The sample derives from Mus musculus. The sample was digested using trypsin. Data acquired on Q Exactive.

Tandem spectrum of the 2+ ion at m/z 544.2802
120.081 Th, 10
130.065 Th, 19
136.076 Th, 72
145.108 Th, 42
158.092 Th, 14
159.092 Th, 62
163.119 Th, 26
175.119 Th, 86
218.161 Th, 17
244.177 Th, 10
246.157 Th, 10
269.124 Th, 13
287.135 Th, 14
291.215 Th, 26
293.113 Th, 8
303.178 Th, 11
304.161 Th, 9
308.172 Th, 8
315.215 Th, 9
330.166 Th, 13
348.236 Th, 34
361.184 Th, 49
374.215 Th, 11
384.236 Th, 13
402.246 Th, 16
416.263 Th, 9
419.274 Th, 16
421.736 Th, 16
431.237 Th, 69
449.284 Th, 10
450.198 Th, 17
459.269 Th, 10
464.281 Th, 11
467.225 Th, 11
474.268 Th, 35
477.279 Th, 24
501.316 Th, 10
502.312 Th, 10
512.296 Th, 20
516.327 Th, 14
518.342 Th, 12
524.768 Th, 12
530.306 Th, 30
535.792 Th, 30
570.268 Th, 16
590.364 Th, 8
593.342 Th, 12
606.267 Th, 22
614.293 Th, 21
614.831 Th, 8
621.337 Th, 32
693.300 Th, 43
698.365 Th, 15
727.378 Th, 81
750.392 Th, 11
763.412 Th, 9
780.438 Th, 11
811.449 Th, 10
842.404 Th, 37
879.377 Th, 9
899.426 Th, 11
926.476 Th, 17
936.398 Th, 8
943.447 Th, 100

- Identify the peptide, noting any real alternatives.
  [iTRAQ4plex]-TDLFYER
Confidence: firm

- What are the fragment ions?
  175.12 is y1 +R, 304.16 is y2 +E, 467.23 is y3 +Y, 614.29 is y4 +F, 727.38 is y5 +L, 842.40 is y6 +D, 246.16 is b1 +[iTRAQ4plex]-T, 361.18 is b2 +D, 474.27 is b3 +L, 621.34 is b4 +F, 158.09 is y1-NH3, 287.14 is y2-NH3, 450.20 is y3-NH3, 218.16 is a1, 593.34 is a4, 120.08 is Imm-F, 136.08 is Imm-Y, 145.11 is cleaved tag

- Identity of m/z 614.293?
  The peak at m/z 614.293 belongs to y4, i.e. the last 4 residues (FYER), charge 1+.